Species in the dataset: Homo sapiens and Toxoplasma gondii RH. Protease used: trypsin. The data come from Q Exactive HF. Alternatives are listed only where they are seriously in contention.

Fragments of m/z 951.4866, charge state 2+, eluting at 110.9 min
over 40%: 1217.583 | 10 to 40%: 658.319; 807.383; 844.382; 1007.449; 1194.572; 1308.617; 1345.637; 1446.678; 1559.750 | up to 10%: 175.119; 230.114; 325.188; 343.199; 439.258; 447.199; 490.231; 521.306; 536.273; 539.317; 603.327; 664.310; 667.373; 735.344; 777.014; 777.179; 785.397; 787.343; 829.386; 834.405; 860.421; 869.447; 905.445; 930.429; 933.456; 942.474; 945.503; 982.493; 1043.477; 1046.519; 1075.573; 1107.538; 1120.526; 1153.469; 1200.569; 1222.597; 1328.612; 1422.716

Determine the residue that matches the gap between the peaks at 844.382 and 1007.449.
The residue mass of tyrosine (Y) is 163.063, which matches the gap of 163.067.

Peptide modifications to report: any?
No, there is none to report.

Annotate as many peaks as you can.
y1+ 175.119
y4+ 490.231
y6+ 658.319
y7+ 787.343
y8+ 844.382
y9+ 1007.449
y10+ 1120.526
y11+ 1217.583
y12+ 1345.637
y13+ 1446.678
y14+ 1559.750
b2+ 230.114
b3+ 343.199
y11-NH3+ 1200.569
y12-NH3+ 1328.612
y12-H2O++ 664.310
b3-H2O+ 325.188
b4-NH3+ 439.258
b5-H2O+ 539.317
b6-H2O+ 667.373
parent-H2O++ 942.474

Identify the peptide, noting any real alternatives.
QTLLTQPLYGEPAAEDR
Certainty: 99%